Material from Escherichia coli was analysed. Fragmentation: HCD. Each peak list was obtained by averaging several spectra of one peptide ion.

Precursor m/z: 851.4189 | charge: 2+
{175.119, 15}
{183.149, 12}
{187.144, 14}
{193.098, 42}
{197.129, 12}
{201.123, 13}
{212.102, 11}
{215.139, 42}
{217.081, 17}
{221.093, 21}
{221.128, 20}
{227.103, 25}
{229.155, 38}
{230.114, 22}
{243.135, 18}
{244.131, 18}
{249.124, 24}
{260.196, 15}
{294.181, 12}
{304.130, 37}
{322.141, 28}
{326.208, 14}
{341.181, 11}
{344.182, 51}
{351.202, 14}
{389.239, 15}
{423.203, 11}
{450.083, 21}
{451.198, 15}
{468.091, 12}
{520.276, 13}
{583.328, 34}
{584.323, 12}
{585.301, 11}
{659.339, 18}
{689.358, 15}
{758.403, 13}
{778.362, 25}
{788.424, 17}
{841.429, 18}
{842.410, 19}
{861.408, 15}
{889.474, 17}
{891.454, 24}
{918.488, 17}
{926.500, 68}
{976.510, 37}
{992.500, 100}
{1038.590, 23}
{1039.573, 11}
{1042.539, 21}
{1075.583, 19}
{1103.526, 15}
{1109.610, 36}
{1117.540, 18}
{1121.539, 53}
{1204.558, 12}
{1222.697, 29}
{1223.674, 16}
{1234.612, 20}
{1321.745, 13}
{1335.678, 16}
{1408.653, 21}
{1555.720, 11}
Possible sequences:
1. E[-18.0106]RELTMVFESFGFK	very likely
Monoisotopic mass: 1700.8232 Da; Bond coverage: 6 of 13; Protein: RNase adapter protein RapZ (rapZ, P0A894)
Peak annotations:
294.181 y2
351.202 y3
585.301 y5
778.362 b13^2+
841.429 b7
842.410 prec-H2O^2+
861.408 y7
1117.540 b9
1204.558 b10
1408.653 b12
1555.720 b13